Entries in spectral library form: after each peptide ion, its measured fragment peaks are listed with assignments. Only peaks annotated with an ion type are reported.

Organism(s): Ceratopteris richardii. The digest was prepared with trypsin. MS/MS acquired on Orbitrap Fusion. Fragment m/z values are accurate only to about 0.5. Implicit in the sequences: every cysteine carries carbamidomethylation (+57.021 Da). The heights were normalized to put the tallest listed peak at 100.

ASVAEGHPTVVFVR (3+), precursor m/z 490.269
159.07	2 b2
240.13	11 b3-H2O
258.08	3 b3
329.12	4 b4
409.43	3 y7++
437.80	40 y12+++
440.17	3 b5-H2O
458.21	4 b5
506.42	17 y9++
570.95	24 y10++
606.49	100 y11++
656.01	61 y12++
699.46	7 y13++
Certainty: 0.99

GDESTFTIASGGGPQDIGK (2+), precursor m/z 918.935
714.20	28 y7
720.28	22 b7-H2O
771.29	23 y8
828.21	55 y9
829.27	25 y9 isotope
832.81	74 y17++
851.10	16 b8
897.18	27 y10-H2O
904.11	17 b9-H2O
909.95	43 prec-H2O++
986.29	100 y11
987.26	63 y11 isotope
1066.19	17 b11
1099.45	42 y12
1100.36	23 y12 isotope
1180.13	21 b13
1200.30	28 y13
1347.46	17 y14
1633.45	32 b17
1634.37	37 b17 isotope
Certainty: 0.99